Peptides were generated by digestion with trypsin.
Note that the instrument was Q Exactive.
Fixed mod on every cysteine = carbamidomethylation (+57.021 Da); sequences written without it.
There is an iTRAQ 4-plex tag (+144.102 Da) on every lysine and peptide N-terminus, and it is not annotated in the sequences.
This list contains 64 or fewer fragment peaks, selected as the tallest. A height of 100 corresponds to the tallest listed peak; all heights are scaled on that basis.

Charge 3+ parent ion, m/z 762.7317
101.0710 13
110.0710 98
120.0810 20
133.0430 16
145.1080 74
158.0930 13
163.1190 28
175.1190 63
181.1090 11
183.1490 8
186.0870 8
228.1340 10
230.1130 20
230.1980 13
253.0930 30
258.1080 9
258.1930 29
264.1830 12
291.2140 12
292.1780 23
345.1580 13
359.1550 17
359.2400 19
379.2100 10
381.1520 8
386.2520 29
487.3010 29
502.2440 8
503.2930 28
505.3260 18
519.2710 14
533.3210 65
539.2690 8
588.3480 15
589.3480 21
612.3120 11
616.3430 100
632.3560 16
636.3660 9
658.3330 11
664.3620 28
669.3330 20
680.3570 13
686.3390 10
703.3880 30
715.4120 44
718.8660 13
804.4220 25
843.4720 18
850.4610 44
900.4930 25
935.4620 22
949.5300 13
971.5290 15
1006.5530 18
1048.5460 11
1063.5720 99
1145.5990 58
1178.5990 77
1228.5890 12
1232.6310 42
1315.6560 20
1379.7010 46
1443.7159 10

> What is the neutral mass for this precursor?
2285.173 Da; that is (m/z − 1.00728) times 3.

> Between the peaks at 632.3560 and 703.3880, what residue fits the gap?
Delta = 71.0320; match: alanine (A) (residue mass 71.0371).

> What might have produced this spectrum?
ITQEVQGAHDGGVFALCALR, probability 99%

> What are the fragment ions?
m/z 101.0710: immonium Q
m/z 110.0710: immonium H
m/z 120.0810: immonium F
m/z 133.0430: immonium C(cam)
m/z 145.1080: tag ion
m/z 158.0930: y1-NH3
m/z 175.1190: y1
m/z 186.0870: int QG
m/z 228.1340: int VQ
m/z 230.1130: int TQ
m/z 230.1980: a1
m/z 253.0930: int HD
m/z 258.1080: int QE
m/z 258.1930: b1
m/z 345.1580: int ALC
m/z 359.1550: int TQE
m/z 359.2400: b2
m/z 381.1520: int GAHD
m/z 487.3010: b3
m/z 502.2440: y4-NH3
m/z 519.2710: y4
m/z 588.3480: a4
m/z 612.3120: b10^2
m/z 616.3430: b4
m/z 632.3560: y5
m/z 658.3330: y12^2
m/z 669.3330: b12^2
m/z 703.3880: y6
m/z 715.4120: b5
m/z 718.8660: b13^2
m/z 843.4720: b6
m/z 850.4610: y7
m/z 900.4930: b7
m/z 949.5300: y8
m/z 971.5290: b8
m/z 1006.5530: y9
m/z 1063.5720: y10
m/z 1178.5990: y11
m/z 1315.6560: y12
m/z 1443.7159: y14

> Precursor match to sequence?
The theoretical m/z is 762.7309, which gives an error of +1.1 ppm.